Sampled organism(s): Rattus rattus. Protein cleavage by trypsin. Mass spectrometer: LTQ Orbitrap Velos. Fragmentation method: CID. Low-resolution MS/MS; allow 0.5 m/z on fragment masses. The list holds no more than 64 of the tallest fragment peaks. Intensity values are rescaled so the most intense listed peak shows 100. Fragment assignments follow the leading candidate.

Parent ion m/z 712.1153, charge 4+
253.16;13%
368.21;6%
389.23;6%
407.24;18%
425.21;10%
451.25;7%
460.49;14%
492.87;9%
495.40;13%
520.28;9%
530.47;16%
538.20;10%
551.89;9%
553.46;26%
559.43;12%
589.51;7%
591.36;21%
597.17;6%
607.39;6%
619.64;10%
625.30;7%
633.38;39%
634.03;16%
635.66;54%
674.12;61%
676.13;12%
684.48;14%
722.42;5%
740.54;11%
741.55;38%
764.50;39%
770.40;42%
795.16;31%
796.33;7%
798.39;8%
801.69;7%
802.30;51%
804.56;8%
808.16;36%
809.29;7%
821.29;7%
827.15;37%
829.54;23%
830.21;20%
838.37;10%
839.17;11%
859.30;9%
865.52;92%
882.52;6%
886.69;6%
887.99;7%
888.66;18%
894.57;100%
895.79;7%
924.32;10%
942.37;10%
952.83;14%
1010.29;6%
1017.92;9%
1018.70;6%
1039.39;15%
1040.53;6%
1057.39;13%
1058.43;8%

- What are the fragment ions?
    253.16 y(2)
  368.21 y(3)
  425.21 y(4)
  495.40 b(3)^2
  520.28 y(5)-H2O or y(10)-H2O^2
  538.20 y(5)
  551.89 b(4)^2
  625.30 y(6)
  633.38 b(5)^2
  635.66 b(11)^3
  674.12 b(12)^3
  770.40 b(15)^3
  795.16 b(8)^2
  808.16 b(16)^3
  827.15 y(8) or b(17)^3
  865.52 b(18)^3
  894.57 b(19)^3 or b(10)^2
  924.32 y(9)-H2O
  942.37 y(9)
  952.83 b(11)^2
  1010.29 b(12)^2
  1057.39 y(10)
  1058.43 y(10) iso1

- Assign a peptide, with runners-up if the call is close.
  [iTRAQ8plex]-HK[iTRAQ8plex]DLYLPLSLDDSDSLGDSM[Oxidation]
Confidence: high, 99%

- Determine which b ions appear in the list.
  b3, b4, b5, b8, b11, b12, b15, b16 and b18.